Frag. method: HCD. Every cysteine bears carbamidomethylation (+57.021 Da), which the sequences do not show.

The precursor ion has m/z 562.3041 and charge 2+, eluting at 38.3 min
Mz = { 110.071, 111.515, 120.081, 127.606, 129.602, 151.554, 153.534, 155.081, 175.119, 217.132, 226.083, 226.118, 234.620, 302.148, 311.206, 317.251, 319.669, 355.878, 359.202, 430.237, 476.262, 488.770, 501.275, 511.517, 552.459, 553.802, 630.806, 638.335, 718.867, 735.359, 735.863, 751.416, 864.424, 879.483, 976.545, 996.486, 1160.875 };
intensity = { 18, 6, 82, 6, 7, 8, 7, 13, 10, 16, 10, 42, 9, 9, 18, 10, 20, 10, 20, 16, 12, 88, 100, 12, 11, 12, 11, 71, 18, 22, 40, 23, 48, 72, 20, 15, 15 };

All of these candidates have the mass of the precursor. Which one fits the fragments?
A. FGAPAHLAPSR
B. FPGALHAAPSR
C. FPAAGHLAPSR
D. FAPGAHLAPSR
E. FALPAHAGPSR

B.

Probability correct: 0.99
Identified fragments: y1 +R at 175.119; y3 +PS at 359.202; y4 +A at 430.237; y5 +A at 501.275; y6 +H at 638.335; y6^2 at 319.669; y7 +L at 751.416; y9 +GA at 879.483; y10 +P at 976.545; y10^2 at 488.770; b3 +FPG at 302.148; a2 at 217.132; PG internal at 155.081; PGA internal at 226.118; PGALH internal at 476.262; imm. H at 110.071; imm. F at 120.081